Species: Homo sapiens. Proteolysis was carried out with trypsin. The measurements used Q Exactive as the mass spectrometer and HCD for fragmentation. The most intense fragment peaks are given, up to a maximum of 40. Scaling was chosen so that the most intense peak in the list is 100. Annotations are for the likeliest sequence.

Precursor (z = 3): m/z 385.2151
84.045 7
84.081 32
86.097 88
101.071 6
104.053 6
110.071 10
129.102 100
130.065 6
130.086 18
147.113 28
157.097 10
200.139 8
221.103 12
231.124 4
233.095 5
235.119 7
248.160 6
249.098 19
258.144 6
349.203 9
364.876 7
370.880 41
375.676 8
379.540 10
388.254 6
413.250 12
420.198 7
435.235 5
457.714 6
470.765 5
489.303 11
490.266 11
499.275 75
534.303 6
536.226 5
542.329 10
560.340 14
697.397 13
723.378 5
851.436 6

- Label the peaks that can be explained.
  147.113 -> y1+, 388.254 -> y3+, 489.303 -> y4+, 560.340 -> y5+, 697.397 -> y6+, 349.203 -> y6++, 413.250 -> y7++, 470.765 -> y8++, 499.275 -> y9++, 157.097 -> b1+, 130.086 -> y1-NH3+, 258.144 -> y2-NH3+, 542.329 -> y5-H2O+, 490.266 -> y9-H2O++, 129.102 -> a1+, 379.540 -> precursor-NH3+++, 84.045 -> Q-NH3 immonium, 84.081 -> K-NH3 immonium, 86.097 -> L/I immonium, 101.071 -> Q immonium, 110.071 -> H immonium

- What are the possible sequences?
  [+43.0058]-LGDKHATLQK, probable, 85%

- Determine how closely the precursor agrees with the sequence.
  Since the calculated m/z is 385.2157, the error works out to -1.4 ppm.

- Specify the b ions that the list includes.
  b1.